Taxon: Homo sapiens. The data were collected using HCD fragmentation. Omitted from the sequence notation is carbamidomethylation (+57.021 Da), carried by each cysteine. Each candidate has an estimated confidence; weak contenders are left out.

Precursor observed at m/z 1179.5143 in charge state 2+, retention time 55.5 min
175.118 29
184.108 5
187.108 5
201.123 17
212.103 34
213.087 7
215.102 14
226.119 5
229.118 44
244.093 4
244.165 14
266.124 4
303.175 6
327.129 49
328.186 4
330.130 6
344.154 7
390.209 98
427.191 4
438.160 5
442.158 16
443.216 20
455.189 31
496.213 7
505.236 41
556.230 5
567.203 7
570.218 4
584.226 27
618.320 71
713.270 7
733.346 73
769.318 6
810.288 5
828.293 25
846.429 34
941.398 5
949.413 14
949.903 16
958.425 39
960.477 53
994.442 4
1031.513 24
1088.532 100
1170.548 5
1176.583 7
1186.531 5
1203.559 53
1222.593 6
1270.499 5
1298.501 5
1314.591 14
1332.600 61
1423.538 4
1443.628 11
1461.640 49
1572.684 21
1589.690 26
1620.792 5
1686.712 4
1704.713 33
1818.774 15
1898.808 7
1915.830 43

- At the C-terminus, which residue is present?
  Arginine, written R.

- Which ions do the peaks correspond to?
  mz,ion
175.118,y1 +R
303.175,y2 +Q
390.209,y3 +S
505.236,y4 +D
618.320,y5 +L
733.346,y6 +D
846.429,y7 +I
960.477,y8 +N
1031.513,y9 +A
1088.532,y10 +G
1203.559,y11 +D
1332.600,y12 +E
1461.640,y13 +E
1589.690,y14 +Q
1704.713,y15 +D
1818.774,y16 +N
1915.830,y17 +P
958.425,y17++
229.118,b2 +LD
328.186,b3 +V
443.216,b4 +D
1270.499,b11
1186.531,y11-NH3
1314.591,y12-H2O
1443.628,y13-H2O
1572.684,y14-NH3
1686.712,y15-H2O
1898.808,y17-NH3
949.413,y17-H2O++
949.903,y17-NH3++
201.123,a2
184.108,internal PN-CO
187.108,internal DV-CO
212.103,internal PN
213.087,internal DP
215.102,internal DV
244.093,internal DQ
327.129,internal DPN
330.130,internal DVD
442.158,internal DPND
455.189,internal PNDQ
584.226,internal PNDQE
713.270,internal PNDQEE

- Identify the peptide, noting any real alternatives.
  LDVDPNDQEEDGANIDLDSQR (99%)

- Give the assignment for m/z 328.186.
  m/z 328.186 represents b3, namely the first 3 residues (LDV), charge 1+.

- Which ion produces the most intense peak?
  m/z 1088.532: y10, the last 10 residues (GANIDLDSQR), charge 1+.

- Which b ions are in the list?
  b2, b3, b4 and b11.